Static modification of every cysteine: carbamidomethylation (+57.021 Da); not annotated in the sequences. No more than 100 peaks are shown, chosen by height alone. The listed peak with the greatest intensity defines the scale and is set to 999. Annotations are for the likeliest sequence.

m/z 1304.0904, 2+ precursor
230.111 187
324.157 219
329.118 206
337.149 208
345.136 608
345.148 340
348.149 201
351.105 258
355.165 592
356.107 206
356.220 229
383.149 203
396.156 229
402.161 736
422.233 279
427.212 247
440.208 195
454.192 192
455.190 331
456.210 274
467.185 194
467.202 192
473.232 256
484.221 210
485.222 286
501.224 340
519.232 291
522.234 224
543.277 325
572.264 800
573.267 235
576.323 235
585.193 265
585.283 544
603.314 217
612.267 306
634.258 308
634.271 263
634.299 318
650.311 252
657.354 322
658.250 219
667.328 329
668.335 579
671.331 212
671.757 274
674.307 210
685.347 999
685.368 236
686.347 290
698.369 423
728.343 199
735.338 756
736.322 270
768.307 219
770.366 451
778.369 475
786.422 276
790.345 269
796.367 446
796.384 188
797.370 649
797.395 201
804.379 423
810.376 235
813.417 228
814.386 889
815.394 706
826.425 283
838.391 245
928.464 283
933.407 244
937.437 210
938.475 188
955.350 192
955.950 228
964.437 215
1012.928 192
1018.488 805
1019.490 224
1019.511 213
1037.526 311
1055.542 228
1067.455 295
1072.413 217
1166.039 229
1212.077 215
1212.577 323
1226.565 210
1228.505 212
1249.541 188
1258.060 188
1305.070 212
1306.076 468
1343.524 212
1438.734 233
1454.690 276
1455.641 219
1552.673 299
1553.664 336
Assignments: y4 (519.23), y5 (634.27), y7 (804.38), y8 (933.41), y11^2 (671.76), y13 (1552.67), b2 (230.11), b3 (345.14), b4 (402.16), b5 (501.22), b6 (572.26), b7 (685.35), b8 (814.39), b10 (1055.54), y13-H3PO4 (1454.69), y13-NH3^2 (768.31), b7-H2O (667.33), b7-NH3 (668.34), b8-H2O (796.38), b8-NH3 (797.37), b10-H2O (1037.53), a5 (473.23), a7 (657.35), b6 iso1 (573.27), b7 iso1 (686.35), b8 iso1 (815.39), y13 iso1 (1553.66)
Suggested sequence: TQDGVALEIQPLNS[+79.9663]QEGIDNEEK
ID confidence: 0.99
Mods: phosphorylation on S14
Calculated monoisotopic mass: 2606.1749 Da
Precursor mass error: -3.3 ppm
Matched intensity: 36%
Precursor neutral mass: 2606.166 Da

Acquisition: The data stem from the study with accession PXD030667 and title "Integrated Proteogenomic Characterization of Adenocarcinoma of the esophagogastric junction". The sample was obtained from Homo sapiens. Protease used: trypsin. Data were collected on autoflex.